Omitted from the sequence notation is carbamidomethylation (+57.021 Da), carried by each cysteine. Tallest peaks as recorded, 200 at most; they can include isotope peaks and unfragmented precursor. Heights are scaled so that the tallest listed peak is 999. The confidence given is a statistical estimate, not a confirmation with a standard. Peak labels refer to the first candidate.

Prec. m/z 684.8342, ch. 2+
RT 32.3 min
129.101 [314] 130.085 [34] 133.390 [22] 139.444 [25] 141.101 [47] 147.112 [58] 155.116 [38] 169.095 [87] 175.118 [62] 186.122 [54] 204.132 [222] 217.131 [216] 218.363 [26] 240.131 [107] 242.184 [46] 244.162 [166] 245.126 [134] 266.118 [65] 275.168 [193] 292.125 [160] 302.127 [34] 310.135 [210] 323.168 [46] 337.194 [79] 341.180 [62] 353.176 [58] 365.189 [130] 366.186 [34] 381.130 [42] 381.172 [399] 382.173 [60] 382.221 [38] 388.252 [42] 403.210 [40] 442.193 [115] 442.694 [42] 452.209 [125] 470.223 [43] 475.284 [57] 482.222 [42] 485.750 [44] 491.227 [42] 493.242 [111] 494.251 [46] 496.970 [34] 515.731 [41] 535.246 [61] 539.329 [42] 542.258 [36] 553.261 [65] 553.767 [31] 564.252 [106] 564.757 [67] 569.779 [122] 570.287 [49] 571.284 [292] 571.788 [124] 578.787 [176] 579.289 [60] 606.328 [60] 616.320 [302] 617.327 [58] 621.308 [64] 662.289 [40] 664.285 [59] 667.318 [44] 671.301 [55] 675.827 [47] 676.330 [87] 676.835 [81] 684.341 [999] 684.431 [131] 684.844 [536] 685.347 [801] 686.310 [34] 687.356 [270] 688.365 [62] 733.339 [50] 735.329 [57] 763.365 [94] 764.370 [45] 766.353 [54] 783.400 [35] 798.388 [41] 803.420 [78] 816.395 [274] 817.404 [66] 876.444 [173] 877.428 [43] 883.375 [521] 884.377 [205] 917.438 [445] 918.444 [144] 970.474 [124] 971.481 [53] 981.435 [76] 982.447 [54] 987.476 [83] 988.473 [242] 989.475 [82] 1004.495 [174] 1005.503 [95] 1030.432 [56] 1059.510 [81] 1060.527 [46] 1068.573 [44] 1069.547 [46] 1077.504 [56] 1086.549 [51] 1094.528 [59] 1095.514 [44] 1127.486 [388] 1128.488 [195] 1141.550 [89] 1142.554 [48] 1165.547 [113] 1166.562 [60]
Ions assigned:
  147.112 y1
  244.162 y2
  616.320 y6
  687.356 y7
  816.395 y8
  917.438 y9
  988.473 y10
  1059.510 y11
  578.787 y12^2
  310.135 b3
  381.172 b4
  452.209 b5
  553.261 b6
  129.101 y1-18
  130.085 y1-17
  798.388 y8-18
  970.474 y10-18
  569.779 y12-18^2
  292.125 b3-18
  535.246 b6-18
  664.285 b7-18
  735.329 b8-18
  353.176 a4
  675.827 parent-18^2
  240.131 int(PAA)
  341.180 int(TPAA)
  382.173 b4+i
  579.289 y12^2+i
  617.327 y6+i
  688.365 y7+i
  817.404 y8+i
  918.444 y9+i
  971.481 y10-18+i
  989.475 y10+i
Call: [Glu->pyro-Glu]-ETPAATEAPSSTPK
Estimated probability: 75%
Measured neutral mass: 1367.654 Da

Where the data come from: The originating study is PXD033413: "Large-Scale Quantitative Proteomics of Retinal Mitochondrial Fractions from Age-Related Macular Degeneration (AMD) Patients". The biological material was derived from Homo sapiens. Sample details: material: retinal pigment epithelium, organelle-enriched fraction; clinical group: no AMD (Minnesota Grading System stage 1). Proteins were proteolysed with trypsin. Mass spectrometer: Orbitrap Fusion Lumos.